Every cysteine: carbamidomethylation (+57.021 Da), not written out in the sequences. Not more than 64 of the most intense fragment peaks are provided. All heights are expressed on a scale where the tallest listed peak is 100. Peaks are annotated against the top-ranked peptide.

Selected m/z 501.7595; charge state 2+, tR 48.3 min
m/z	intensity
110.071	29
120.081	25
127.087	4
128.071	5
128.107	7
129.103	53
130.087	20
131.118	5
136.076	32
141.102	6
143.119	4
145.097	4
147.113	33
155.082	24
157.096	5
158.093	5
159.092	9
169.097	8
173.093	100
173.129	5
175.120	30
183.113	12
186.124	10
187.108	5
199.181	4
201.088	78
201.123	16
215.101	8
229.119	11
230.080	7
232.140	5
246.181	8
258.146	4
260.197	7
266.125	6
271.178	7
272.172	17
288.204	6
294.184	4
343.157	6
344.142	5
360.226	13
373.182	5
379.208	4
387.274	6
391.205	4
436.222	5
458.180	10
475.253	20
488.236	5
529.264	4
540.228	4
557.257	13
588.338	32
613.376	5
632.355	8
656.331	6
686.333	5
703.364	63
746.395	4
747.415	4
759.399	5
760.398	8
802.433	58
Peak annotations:
147.113,y1 +K
246.181,y2 +V
360.226,y3 +N
475.253,y4 +D
588.338,y5 +L
703.364,y6 +D
802.433,y7 +V
201.088,b2 +AE
129.103,y1-H2O
130.087,y1-NH3
686.333,y6-NH3
173.093,a2
187.108,int(VD-CO)
201.123,int(EV-CO)
215.101,int(VD)
229.119,int(EV)
230.080,int(DN)
Peptide: AEVDLDNVK (0.99)
Formula: C42H71N11O17 | Theoretical neutral mass: 1001.5029 Da | Share of listed intensity explained: 57% | Bond coverage: 7 of 8 | From protein: Annexin (778459, Q2F5T7) | Organism: Bombyx mori | Residues whose order the peaks leave open: A1-E2

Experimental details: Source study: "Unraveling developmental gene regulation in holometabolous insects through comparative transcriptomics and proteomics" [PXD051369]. The material is from Bombyx mori. Sample details: material: whole animal; time: pupa, day 3 post-pupation; stage: pupa. Protein cleavage by trypsin. MS/MS on Orbitrap Exploris 480, fragmentation by HCD.